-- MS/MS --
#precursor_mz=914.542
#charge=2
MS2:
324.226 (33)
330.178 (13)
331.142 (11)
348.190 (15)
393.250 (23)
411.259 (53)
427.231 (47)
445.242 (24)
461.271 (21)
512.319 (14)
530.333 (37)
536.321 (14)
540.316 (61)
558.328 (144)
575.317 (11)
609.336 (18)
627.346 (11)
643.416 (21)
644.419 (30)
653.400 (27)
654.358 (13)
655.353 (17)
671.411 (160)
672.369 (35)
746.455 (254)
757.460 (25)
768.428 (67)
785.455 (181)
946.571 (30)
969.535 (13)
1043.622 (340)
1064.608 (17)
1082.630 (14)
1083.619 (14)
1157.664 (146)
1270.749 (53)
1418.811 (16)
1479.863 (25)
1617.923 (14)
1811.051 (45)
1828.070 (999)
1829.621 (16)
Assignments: 324.23 b3, 330.18 internal-LSF-18, 348.19 internal-LSF, 393.25 b4-18, 411.26 b4, 530.33 a5, 536.32 y4, 540.32 b5-18, 558.33 b5, 643.42 a6, 653.40 b6-18, 671.41 b6, 746.46 y6, 757.46 a7, 768.43 b7-17, 785.46 b7, 946.57 y8, 969.54 b9, 1043.62 y9, 1064.61 b10-18, 1082.63 b10, 1157.66 y10, 1270.75 y11, 1617.92 y14, 1828.07 parent
Proposed sequence: PLLSFINPSIPITFLR (confidence 99%)
Modified residues: none | Elemental formula: C89H142N20O21 | Bond coverage: 10 of 15 | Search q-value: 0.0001 | Source protein: Importin subunit alpha-4 (Kpna3, O35344) | Position in protein: 203-218 | Protein's organism: Mus musculus | Observed mass: 1827.069 Da | Stretches of unproven order: P1-L2, P11-I12, T13-R16

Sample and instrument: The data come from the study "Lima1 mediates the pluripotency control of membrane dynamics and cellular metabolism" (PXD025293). Organism: Mus musculus. The sample: treatment: proximity-dependent biotinylation of Lima1 interactors; extract: anti-biotin antibody enrichment of biotinylated peptides. Proteolysis: trypsin. Acquisition instrument: timsTOF Pro. Fragment m/z values are singly charged equivalents where a charge could be assigned, and as recorded otherwise.